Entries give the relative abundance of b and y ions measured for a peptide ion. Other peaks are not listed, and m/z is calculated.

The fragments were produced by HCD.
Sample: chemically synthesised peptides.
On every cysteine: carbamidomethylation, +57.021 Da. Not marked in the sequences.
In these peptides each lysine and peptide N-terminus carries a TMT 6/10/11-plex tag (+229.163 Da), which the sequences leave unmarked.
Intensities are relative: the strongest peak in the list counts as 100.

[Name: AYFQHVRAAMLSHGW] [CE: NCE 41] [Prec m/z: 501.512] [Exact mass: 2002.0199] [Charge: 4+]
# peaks
464.2707; 100 [b2] / 301.2073; 71 [b1] / 702.8740; 51 [b10++] /
637.3538; 36 [b9++] / 611.3391; 31 [b3] / 205.0972; 25 [y1] /
262.1186; 22 [y2] / 739.3976; 20 [b4] / 399.1775; 17 [y3] /
425.2383; 17 [b9+++] / 759.4161; 12 [b11++] / 566.3167; 10 [b7++] /
438.7319; 9 [b5++] / 488.2661; 9 [b6++] / 377.8802; 8 [b7+++] /
486.2096; 7 [y4] / 601.8352; 7 [b8++] / 802.9321; 7 [b12++] /
401.5592; 4 [b8+++] / 564.2925; 4 [y10++] / 468.9185; 3 [b10+++] /
632.8220; 3 [y11++]
END

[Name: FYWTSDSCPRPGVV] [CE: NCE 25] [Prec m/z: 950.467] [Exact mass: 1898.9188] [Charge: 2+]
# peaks
871.4454; 100 [y8] / 1029.4879; 82 [b6] / 765.3559; 43 [b10++] /
377.2386; 42 [b1] / 540.3019; 32 [b2] / 1174.5521; 21 [y11] /
726.3813; 19 [b3] / 1523.6947; 18 [y13] / 624.3828; 17 [y6] /
371.2289; 14 [y4] / 1276.5505; 14 [b8] / 1360.6315; 14 [y12] /
1073.5044; 12 [y10] / 827.4290; 11 [b4] / 986.4724; 6 [y9] /
1116.5199; 6 [b7]
END

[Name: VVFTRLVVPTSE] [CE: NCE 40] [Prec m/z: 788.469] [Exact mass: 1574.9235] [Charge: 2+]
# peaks
329.2386; 100 [b1] / 428.3070; 69 [b2] / 522.8420; 56 [b7++] /
433.1929; 53 [y4] / 575.3754; 50 [b3] / 235.0925; 39 [y2] /
473.3078; 31 [b6++] / 1247.6995; 23 [y11] / 572.3762; 22 [b8++] /
676.4232; 22 [b4] / 148.0604; 19 [y1] / 1044.6768; 17 [b7] /
832.5242; 16 [b5] / 336.1401; 12 [y3] / 1143.7451; 12 [b8] /
501.2849; 9 [y9++] / 945.6083; 9 [b6] / 671.4265; 8 [b10++] /
1148.6310; 8 [y10] / 532.2613; 7 [y5]
END

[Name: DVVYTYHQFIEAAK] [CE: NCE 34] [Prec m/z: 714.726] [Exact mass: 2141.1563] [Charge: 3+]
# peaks
618.3165; 100 [b8++] / 647.3926; 62 [y4] / 907.5450; 48 [y6] /
691.8508; 45 [b9++] / 518.3500; 42 [y3] / 760.4766; 41 [y5] /
554.2872; 38 [b7++] / 970.5083; 38 [b6] / 807.4450; 30 [b5] /
447.3128; 29 [y2] / 376.2757; 24 [y1] / 1035.6036; 18 [y7] /
706.3973; 15 [b4] / 543.3340; 14 [b3] / 748.3928; 12 [b10++] /
812.9141; 12 [b11++] / 586.8349; 10 [y8++] / 444.2656; 7 [b2] /
1107.5673; 7 [b7] / 345.1971; 6 [b1] / 848.4326; 5 [b12++] /
1172.6625; 2 [y8] / 883.9512; 1 [b13++]
END

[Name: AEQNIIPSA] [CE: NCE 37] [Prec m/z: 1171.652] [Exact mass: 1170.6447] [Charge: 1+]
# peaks
672.3514; 100 [b4] / 785.4355; 36 [b5] / 558.3085; 25 [b3] /
430.2499; 22 [b2] / 301.2073; 11 [b1] / 898.5195; 7 [b6] /
274.1397; 4 [y3]
END